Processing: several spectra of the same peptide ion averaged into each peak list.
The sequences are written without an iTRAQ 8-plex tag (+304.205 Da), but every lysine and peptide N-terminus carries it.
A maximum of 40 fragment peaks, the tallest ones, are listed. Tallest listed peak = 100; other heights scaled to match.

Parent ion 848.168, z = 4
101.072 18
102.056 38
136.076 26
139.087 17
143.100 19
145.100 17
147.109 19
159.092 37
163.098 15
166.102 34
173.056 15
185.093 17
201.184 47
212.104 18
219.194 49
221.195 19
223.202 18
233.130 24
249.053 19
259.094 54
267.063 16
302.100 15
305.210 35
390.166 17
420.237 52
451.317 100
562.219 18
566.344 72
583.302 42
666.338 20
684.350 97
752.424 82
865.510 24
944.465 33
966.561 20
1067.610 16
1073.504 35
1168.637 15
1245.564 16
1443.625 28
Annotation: 451.317 y1, 566.344 y2, 752.424 y3, 865.510 y4, 966.561 y5, 1067.610 y6, 1168.637 y7, 420.237 b1, 583.302 b2, 684.350 b3, 944.465 b5, 1073.504 b6, 1245.564 b8, 666.338 b3-18, 1443.625 b10-18, 173.056 int. GD, 302.100 int. EGD, 390.166 int. PYE, 562.219 int. PYEGD, 102.056 E immonium, 136.076 Y immonium, 159.092 W immonium, 305.210 intact tag
Best hit: N[Deamidated]YTPYEGDESFLAGATEATTTLWDK [almost certain, 99%]
Modified residues: deamidation on N1; Molecular formula: C138[13C]14H225N33[15N]2O52; Residues the ladder does not order: P4-Y5, G7-D8, E9-A18

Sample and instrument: Biological source: Escherichia coli. Peptides were fragmented with HCD.